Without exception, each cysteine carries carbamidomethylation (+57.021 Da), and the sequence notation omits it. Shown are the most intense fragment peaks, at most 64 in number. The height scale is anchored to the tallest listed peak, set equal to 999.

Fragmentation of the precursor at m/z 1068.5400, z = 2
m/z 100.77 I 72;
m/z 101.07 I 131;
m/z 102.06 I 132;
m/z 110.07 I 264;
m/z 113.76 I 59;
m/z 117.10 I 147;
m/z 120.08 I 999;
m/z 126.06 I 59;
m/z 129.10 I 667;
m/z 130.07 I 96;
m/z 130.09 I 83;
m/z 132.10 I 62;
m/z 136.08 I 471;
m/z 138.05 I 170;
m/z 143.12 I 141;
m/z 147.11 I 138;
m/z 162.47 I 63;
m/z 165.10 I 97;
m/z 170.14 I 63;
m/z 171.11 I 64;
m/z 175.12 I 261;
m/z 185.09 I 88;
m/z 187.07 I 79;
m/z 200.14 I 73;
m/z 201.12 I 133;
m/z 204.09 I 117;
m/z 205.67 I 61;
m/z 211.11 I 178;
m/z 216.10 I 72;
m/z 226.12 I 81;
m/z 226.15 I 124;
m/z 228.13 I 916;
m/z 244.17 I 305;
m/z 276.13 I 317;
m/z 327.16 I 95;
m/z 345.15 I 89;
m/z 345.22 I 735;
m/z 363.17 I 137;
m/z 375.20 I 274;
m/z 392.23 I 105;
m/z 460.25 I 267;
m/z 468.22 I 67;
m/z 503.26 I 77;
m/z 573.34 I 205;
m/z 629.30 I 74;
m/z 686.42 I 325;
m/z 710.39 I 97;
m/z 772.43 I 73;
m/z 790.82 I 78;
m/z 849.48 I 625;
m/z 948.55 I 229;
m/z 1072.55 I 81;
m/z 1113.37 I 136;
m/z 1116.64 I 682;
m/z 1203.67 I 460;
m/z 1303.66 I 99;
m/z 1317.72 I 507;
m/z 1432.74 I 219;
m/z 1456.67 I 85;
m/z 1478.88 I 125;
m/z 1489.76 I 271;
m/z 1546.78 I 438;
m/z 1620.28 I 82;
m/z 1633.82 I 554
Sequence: VQFQSGGN[+0.9840]NSPAVYLLDGLR, 95%
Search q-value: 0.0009
Protein: Diacylglycerol acyltransferase/mycolyltransferase Ag85B (fbpB, P9WQP1)
Organism: Mycobacterium tuberculosis
Neutral mass: 2135.065 Da
Residues the ladder does not order: V1-Q2, P11-A12, G18-L19
Interpreted peaks: {"120.08": "immonium F", "228.13": "b2", "345.22": "y3", "1116.64": "y10", "849.48": "y7", "1633.82": "y16", "1317.72": "y12", "136.08": "immonium Y", "1203.67": "y11", "1546.78": "y15", "686.42": "y6", "276.13": "int. QF", "375.20": "b3", "1489.76": "y14", "460.25": "y4", "175.12": "y1", "948.55": "y8", "1432.74": "y13", "573.34": "y5", "211.11": "b2-NH3", "143.12": "int. AV-CO", "363.17": "int. FQS", "101.07": "immonium Q", "345.15": "int. FQS-H2O", "185.09": "int. SP", "503.26": "b4", "629.30": "b6-H2O", "200.14": "a2", "216.10": "int. QS", "171.11": "int. AV"}

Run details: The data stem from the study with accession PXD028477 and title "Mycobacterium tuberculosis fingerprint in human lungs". The study covers Homo sapiens and Mycobacterium tuberculosis H37Rv. Conditions of this sample: material: exhaled breath condensate; extract: total protein, trypsin digest. Protein cleavage by trypsin. Instrument of acquisition: Q Exactive HF-X.